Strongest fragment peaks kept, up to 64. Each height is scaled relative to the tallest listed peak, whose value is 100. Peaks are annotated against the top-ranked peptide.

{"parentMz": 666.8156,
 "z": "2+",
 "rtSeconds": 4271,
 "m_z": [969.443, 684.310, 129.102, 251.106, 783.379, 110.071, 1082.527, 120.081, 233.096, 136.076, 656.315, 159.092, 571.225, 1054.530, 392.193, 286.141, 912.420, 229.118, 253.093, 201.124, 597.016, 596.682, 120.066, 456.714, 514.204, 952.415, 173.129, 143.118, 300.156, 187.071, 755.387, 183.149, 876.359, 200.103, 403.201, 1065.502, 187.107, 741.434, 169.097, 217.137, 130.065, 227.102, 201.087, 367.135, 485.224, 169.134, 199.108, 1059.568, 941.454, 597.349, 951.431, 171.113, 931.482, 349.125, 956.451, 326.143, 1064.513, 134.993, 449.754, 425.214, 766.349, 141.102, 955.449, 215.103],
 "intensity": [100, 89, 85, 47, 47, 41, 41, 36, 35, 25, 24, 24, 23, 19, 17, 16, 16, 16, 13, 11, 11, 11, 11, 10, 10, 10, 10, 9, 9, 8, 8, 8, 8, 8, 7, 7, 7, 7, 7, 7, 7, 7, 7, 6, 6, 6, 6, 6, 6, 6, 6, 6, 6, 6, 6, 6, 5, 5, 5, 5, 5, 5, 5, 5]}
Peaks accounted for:
  120.066 y(1)
  251.106 y(2)
  253.093 b(2)
  367.135 b(3)
  514.204 b(4)
  571.225 b(5)
  684.310 b(6)
  783.379 b(7)
  392.193 b(7)^2+
  912.420 b(8)
  456.714 b(8)^2+
  969.443 b(9)
  485.224 b(9)^2+
  1082.527 b(10)
  233.096 y(2)-H2O
  403.201 y(4)-H2O
  349.125 b(3)-H2O
  766.349 b(7)-NH3
  951.431 b(9)-H2O
  952.415 b(9)-NH3
  1064.513 b(10)-H2O
  1065.502 b(10)-NH3
  656.315 a(6)
  755.387 a(7)
  941.454 a(9)
  1054.530 a(10)
  143.118 internal GI-CO
  171.113 internal GI
  187.071 internal EG
  201.124 internal VE-CO
  229.118 internal VE
  286.141 internal VEG
  300.156 internal EGL
  110.071 immonium H
  120.081 immonium F
Shortlist:
- HDNFGIVEGLMT (high, 99%)
Elemental formula: C58H89N15O19S
Theoretical neutral mass: 1331.6180 Da
Intensity explained: 70%
Cleavages seen: 10 of 11
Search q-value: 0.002
Protein: Glyceraldehyde-3-phosphate dehydrogenase (GAPDH, P04406)
Location: 165-176
Order taken from the database: H1-D2

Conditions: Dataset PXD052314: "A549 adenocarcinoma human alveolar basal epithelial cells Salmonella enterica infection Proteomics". The study's record names Escherichia coli and Homo sapiens. Experimental condition: strain: A549; material: cells. These are peptides measured without any protease digest. Peptides were fragmented with HCD and the spectra were recorded on Orbitrap Exploris 480.